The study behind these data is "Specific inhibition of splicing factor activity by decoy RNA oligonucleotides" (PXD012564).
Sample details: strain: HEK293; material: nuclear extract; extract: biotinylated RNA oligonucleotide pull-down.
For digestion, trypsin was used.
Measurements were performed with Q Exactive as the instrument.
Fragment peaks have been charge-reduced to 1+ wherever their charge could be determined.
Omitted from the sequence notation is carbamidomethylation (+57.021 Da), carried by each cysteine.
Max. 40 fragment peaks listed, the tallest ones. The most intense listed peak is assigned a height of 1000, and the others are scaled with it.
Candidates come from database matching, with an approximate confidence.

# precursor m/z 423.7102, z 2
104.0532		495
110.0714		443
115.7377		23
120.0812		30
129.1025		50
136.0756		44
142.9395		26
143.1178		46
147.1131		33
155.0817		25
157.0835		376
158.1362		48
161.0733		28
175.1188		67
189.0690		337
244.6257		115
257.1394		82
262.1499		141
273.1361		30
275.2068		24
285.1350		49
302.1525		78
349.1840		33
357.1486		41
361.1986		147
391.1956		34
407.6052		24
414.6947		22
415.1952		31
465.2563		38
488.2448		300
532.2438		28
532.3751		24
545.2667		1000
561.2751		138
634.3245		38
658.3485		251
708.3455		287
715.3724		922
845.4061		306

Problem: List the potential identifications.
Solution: MGLGPESR
Certainty: firm, 99%
Runners-up: nothing close

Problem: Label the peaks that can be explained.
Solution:
| m/z | ion |
|---|---|
| 175.12 | y1+ |
| 262.15 | y2+ |
| 391.20 | y3+ |
| 488.24 | y4+ |
| 244.63 | y4++ |
| 545.27 | y5+ |
| 273.14 | y5++ |
| 658.35 | y6+ |
| 715.37 | y7+ |
| 189.07 | b2+ |
| 302.15 | b3+ |
| 349.18 | y7-H2O++ |
| 161.07 | a2+ |
| 415.20 | parent-NH3++ |
| 155.08 | int GP |
| 104.05 | imm M |

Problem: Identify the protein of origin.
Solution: Large ribosomal subunit protein bL17m (MRPL17, Q9NRX2), residues 18 to 25.

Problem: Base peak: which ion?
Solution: Identity of m/z 545.2667: y5+ - the last 5 residues (GPESR), charge 1+.

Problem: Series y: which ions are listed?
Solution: y1, y2, y3, y4, y5, y6 and y7.